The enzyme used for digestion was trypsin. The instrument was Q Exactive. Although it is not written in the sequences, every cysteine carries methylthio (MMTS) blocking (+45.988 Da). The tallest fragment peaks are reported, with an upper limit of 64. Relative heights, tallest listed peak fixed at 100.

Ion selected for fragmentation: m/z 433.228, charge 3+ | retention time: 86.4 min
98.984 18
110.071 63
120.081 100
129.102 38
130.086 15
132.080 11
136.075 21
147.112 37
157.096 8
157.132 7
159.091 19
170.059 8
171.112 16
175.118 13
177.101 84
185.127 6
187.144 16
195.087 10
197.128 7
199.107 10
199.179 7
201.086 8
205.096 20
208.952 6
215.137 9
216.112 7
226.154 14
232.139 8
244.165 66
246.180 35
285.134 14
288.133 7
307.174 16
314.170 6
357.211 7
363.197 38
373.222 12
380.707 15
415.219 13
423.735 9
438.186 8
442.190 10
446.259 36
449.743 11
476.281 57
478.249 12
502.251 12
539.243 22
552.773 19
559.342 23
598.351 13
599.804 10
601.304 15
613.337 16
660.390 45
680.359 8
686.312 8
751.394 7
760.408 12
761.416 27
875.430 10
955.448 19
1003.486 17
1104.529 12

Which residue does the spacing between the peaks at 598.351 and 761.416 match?
Peak-to-peak difference 163.065; matches tyrosine (Y), residue mass 163.063.

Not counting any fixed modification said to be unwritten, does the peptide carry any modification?
No modification to report.

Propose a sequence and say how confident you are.
VGWGHYSGPLPK
Chance of being right: 99%

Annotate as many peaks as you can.
110.071 imm. H
129.102 a2
130.086 y1-17
136.075 imm. Y
147.112 y1
157.096 b2
159.091 imm. W
226.154 y2-18
244.165 y2
438.186 int(GWGH)
449.743 y8^2
478.249 y9^2
598.351 y6
599.804 y11^2
761.416 y7

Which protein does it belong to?
RNA-binding protein NAB6 (NAB6, Q03735), residues 721 to 732.

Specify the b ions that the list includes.
b2.

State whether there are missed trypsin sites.
None were missed.

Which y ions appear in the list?
y1, y2, y6, y7, y8, y9 and y11.